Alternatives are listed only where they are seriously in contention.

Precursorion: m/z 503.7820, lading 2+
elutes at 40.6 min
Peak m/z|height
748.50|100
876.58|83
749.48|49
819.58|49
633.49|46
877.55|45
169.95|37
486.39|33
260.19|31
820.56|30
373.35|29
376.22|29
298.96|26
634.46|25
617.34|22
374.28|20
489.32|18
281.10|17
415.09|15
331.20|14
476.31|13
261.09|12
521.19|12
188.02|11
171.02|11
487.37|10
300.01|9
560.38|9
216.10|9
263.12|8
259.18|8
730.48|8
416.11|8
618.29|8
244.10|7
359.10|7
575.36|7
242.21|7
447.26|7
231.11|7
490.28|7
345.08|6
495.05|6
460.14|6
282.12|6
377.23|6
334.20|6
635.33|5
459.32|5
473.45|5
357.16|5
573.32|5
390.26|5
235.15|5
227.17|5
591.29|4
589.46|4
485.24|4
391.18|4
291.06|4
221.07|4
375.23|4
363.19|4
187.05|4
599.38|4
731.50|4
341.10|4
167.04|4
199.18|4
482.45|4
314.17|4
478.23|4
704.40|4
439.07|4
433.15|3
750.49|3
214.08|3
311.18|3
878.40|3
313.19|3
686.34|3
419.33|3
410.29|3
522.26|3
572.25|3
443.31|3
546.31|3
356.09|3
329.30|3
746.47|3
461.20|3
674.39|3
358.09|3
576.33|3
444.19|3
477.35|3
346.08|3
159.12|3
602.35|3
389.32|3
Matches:
* [Carbamyl]-SGADFLLIK, 80%
* other, 20%
Peak annotations:
ion	m/z
y6	748.50
y8	876.58
y6 isotope	749.48
y7	819.58
y5	633.49
y8 isotope	877.55
y4	486.39
y2	260.19
y7 isotope	820.56
y3	373.35
y5 isotope	634.46
b5	521.19
b2	188.02
y4 isotope	487.37
b3	259.18
a3	231.11
b5 isotope	522.26

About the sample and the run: Sample details: organism: enrichment culture (Acetobacterium wieringae and Comamonas sp.); material: cells; medium: H2/bicarbonate minimal medium; treatment: isoprene; time: 10 days. The proteins were cleaved with trypsin. Which instrument and fragmentation? Orbitrap Fusion Lumos and HCD. Fragment m/z values are accurate only to about 0.5.